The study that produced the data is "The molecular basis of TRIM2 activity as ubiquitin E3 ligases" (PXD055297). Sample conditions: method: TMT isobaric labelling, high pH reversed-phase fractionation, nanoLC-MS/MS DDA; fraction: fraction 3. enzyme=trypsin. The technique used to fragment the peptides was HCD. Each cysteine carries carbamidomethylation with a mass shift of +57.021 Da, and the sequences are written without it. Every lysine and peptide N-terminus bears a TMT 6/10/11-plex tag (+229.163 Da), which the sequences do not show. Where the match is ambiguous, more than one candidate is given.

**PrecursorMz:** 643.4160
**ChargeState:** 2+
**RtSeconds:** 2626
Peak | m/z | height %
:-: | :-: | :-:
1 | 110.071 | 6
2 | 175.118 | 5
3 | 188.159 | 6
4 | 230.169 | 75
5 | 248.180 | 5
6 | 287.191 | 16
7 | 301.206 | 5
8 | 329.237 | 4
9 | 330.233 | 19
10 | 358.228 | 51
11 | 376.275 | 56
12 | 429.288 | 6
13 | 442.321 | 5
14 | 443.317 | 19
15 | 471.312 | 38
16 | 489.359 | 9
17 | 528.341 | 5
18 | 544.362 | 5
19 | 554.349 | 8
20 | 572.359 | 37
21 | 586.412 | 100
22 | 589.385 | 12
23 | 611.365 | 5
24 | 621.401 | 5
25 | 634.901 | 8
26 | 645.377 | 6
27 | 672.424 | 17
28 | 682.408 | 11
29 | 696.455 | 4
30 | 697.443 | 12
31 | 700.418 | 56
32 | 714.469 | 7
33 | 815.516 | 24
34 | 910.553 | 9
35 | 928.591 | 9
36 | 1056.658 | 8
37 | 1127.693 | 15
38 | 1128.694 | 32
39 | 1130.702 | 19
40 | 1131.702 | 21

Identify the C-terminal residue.
K (lysine).

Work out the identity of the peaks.
376.275,y1 +K
489.359,y2 +L
586.412,y3 +P
714.469,y4 +Q
815.516,y5 +T
287.191,b1 +G
358.228,b2 +A
471.312,b3 +I
572.359,b4 +T
700.418,b5 +Q
910.553,b7 +PL
696.455,y4-H2O
697.443,y4-NH3
554.349,b4-H2O
682.408,b5-H2O
330.233,a2
443.317,a3
544.362,a4
672.424,a5
634.901,p-NH3(2+)
230.169,intact tag

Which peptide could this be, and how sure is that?
GAITQPLK
Confidence: 0.99
Could also be: none in contention